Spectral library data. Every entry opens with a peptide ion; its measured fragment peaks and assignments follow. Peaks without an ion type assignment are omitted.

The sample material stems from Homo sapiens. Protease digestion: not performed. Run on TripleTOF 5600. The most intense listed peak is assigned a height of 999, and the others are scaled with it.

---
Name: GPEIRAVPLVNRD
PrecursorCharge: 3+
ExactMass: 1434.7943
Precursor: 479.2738
m_z: [713.395, 723.415, 695.414, 503.253, 616.344, 624.350, 404.190, 211.147, 820.475, 714.408, 641.370, 1152.692, 1281.702, 792.477, 553.308, 933.548]
rel_int: [999, 523, 399, 270, 191, 140, 92, 80, 77, 76, 73, 69, 51, 50, 46, 40]
ion: ["y6", "b7", "a7", "y4", "y5", "b6", "y3", "internal PL", "b8", "y6 M+1", "y11++", "y10", "y11", "a8", "b5", "b9"]
How sure: 0.99

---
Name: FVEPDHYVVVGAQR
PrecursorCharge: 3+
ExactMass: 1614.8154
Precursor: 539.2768
m_z: [1615.829, 219.153, 120.085, 1369.686, 629.379, 431.242, 728.440, 891.505, 530.302, 247.144, 1351.680, 1240.628, 1028.559, 1086.537, 1222.645, 1468.741]
rel_int: [999, 895, 739, 498, 480, 442, 342, 282, 269, 239, 198, 175, 174, 161, 149, 124]
ion: ["parent", "a2", "a1", "y12", "y6", "y4", "y7", "y8", "y5", "b2", "y12-H2O", "y11", "y9", "b9", "y11-H2O", "y13"]
How sure: 0.99

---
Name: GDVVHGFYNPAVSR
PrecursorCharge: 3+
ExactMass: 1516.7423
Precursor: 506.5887
m_z: [529.310, 361.222, 432.260, 989.451, 136.079, 875.404, 712.335, 500.919, 684.357, 272.128, 169.099, 565.277, 1129.568, 508.265]
rel_int: [999, 417, 327, 216, 185, 153, 153, 100, 97, 88, 79, 76, 73, 72]
ion: ["y5", "y3", "y4", "b9", "imm Y", "b8", "b7", "parent-NH3+++", "a7", "b3", "internal PA", "b6", "y10-H2O", "b5"]
How sure: 0.99